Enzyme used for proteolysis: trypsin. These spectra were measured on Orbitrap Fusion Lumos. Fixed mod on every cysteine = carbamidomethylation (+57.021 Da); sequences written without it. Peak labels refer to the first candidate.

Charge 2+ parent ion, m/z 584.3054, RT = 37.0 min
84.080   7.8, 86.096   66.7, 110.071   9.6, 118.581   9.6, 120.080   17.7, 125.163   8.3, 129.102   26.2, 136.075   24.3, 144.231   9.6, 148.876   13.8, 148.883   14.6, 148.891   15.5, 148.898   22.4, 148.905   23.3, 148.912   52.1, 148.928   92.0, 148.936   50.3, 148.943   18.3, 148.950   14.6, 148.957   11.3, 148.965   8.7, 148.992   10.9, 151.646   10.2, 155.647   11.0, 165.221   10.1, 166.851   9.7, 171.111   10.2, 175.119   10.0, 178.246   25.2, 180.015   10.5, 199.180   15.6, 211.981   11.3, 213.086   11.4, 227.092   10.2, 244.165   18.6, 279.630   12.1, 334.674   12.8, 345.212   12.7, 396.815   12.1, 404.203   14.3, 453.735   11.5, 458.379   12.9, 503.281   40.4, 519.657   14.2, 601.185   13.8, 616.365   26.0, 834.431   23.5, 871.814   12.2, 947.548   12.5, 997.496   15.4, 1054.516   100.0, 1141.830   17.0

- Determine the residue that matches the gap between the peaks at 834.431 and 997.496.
  Delta = 163.065; match: tyrosine (Y) (residue mass 163.063).

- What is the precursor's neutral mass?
  First m/z − 1.00728, then × 2: 1166.596 Da.

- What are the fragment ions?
  84.08 K-NH3 immonium, 86.10 L/I immonium, 129.10 y1-H2O, 136.08 Y immonium, 171.11 b2, 244.17 y2, 345.21 y3, 503.28 y5, 616.37 y6, 834.43 y7, 997.50 y8, 1054.52 y9

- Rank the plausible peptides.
  IGYW[Dioxidation]LGTTPK (prob. 0.90)